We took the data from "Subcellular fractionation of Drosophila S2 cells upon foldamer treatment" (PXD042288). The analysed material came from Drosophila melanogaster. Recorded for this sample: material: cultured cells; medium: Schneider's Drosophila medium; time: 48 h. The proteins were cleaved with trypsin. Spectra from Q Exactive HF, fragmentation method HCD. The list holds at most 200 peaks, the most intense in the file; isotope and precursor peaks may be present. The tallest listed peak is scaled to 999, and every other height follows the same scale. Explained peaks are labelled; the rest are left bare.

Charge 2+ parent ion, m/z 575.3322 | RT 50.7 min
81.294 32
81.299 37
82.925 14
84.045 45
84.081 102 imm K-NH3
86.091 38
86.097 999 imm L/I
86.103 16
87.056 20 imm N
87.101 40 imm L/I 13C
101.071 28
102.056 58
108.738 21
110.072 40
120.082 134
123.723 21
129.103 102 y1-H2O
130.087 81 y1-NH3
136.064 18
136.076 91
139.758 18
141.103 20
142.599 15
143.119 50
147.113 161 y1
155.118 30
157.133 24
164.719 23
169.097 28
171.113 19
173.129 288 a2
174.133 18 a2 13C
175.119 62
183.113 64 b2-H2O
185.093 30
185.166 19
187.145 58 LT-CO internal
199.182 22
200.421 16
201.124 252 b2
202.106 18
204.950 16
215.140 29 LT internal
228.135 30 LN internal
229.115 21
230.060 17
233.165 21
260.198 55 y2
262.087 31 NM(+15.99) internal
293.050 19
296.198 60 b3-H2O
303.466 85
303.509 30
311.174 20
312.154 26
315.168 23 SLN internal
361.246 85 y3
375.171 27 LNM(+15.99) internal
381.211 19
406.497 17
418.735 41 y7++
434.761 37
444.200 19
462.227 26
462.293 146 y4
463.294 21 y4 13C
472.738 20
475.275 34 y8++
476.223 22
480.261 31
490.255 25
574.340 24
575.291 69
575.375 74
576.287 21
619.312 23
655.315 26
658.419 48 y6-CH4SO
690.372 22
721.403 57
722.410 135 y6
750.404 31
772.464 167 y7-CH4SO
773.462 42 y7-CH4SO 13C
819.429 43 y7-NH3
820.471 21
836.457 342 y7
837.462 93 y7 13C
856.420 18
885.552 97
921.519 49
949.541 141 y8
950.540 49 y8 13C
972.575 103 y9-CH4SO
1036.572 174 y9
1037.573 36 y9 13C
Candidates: {"LSLNM(+15.99)LTTLK": 0.99}
Molecular formula: C50H92N12O16S
Calculated monoisotopic mass: 1148.6475 Da
Precursor error: +2.0 ppm
Matched intensity: 67%
Backbone bonds with an ion: 8 of 9
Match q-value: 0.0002
Source protein: tRNA (guanine(37)-N(1))-methyltransferase (CG32281, Q8IRE4)
Protein positions: 425-434
Organism: Drosophila melanogaster
Observed mass: 1148.650 Da
Residues whose order the peaks leave open: M5-L6